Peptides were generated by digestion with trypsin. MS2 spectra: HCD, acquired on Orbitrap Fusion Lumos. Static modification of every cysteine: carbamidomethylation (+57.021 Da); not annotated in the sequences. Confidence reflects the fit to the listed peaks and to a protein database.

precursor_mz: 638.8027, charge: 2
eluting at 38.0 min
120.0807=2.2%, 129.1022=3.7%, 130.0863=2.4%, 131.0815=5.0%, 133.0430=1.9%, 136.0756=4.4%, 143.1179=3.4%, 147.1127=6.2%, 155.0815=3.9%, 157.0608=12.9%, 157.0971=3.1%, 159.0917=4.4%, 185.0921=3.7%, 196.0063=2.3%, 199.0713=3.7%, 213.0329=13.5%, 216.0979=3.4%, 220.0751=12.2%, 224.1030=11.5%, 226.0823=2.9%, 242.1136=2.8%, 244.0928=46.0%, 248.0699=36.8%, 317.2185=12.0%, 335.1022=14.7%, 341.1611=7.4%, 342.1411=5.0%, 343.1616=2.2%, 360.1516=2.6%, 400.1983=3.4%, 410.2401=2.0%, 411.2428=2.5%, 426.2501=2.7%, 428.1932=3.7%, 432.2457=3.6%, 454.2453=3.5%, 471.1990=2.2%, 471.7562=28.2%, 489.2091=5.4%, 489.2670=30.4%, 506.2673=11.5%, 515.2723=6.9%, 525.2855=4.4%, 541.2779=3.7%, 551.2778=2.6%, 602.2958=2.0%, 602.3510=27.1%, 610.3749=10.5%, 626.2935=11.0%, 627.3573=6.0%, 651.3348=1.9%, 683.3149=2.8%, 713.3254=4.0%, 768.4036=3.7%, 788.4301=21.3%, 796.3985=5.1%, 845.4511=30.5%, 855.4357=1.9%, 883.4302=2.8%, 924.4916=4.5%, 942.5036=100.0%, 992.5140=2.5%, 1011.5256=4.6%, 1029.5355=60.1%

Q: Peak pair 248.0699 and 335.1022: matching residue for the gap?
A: Peak-to-peak difference 87.0323; matches serine (S), residue mass 87.0320.

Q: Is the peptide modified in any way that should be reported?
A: No modifications to list.

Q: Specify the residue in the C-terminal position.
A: Lysine, K.

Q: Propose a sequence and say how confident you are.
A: SCSPGWIGDGIK
P(correct): 99%
Lower-ranked matches: none in contention

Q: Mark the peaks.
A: 129.1022 (y(1)-H2O) | 130.0863 (y(1)-NH3) | 133.0430 (C(cam) immonium) | 147.1127 (y(1)) | 155.0815 (internal PG) | 157.0971 (internal SP-CO) | 159.0917 (W immonium) | 185.0921 (internal SP) | 220.0751 (a(2)) | 224.1030 (internal SPG-H2O) | 242.1136 (internal SPG) | 248.0699 (b(2)) | 317.2185 (y(3)) | 335.1022 (b(3)) | 341.1611 (internal PGW) | 343.1616 (internal IGDG) | 428.1932 (internal SPGW) | 432.2457 (y(4)) | 454.2453 (internal PGWI) | 471.7562 (y(9)²⁺) | 489.2670 (y(5)) | 506.2673 (y(10)-H2O²⁺) | 515.2723 (y(10)²⁺) | 602.3510 (y(6)) | 626.2935 (internal PGWIGD) | 788.4301 (y(7)) | 845.4511 (y(8)) | 924.4916 (y(9)-H2O) | 942.5036 (y(9)) | 1011.5256 (y(10)-H2O) | 1029.5355 (y(10))